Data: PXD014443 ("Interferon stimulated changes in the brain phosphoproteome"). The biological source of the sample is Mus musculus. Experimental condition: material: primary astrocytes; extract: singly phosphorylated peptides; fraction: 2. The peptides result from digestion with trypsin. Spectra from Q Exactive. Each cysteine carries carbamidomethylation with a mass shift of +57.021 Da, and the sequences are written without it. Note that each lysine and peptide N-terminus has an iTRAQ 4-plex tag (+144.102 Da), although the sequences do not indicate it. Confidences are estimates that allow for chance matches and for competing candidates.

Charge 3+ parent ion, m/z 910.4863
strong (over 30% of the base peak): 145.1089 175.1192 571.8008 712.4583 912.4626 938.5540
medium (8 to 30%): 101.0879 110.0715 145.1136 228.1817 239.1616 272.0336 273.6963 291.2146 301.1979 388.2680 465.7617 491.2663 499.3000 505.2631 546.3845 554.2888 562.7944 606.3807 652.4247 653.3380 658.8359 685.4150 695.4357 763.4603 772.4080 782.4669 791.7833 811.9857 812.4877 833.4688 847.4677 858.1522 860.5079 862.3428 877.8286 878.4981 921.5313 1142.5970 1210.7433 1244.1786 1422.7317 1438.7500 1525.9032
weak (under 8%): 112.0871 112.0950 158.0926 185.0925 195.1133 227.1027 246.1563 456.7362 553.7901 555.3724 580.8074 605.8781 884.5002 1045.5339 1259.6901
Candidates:
1) DQLRDAS(ph)PPPAFKPEPPKAR 90%
PTMs: phosphorylation on S7
Elemental formula: C111[13C]9H194N32[15N]3O35P
Share of listed intensity explained: 57%
Cleavages seen: 9 of 19
Organism: Mus musculus
Neutral mass: 2728.437 Da
Order taken from the database: D1-D5, A6-S7, P10-F12, P14-E15, P16-K18
Assignments: 175.1192 (y1), 246.1563 (y2), 712.4583 (y5), 938.5540 (y7), 1210.7433 (y8), 605.8781 (y8++), 1525.9032 (y11), 763.4603 (y11++), 811.9857 (y12++), 860.5079 (y13++), 772.4080 (b5), 158.0926 (y1-NH3), 695.4357 (y5-NH3), 921.5313 (y7-NH3), 912.4626 (b7-H3PO4), 456.7362 (b7-H3PO4++), 505.2631 (b8-H3PO4++), 553.7901 (b9-H3PO4++), 847.4677 (b13-H3PO4++), 877.8286 (prec-H3PO4+++), 195.1133 (PP internal), 227.1027 (PE internal), 499.3000 (KPE internal), 685.4150 (PPAFK internal), 782.4669 (PPPAFK internal), 112.0871 (immonium R-NH3), 145.1089 (cleaved tag), 812.4877 (y12++ isotope)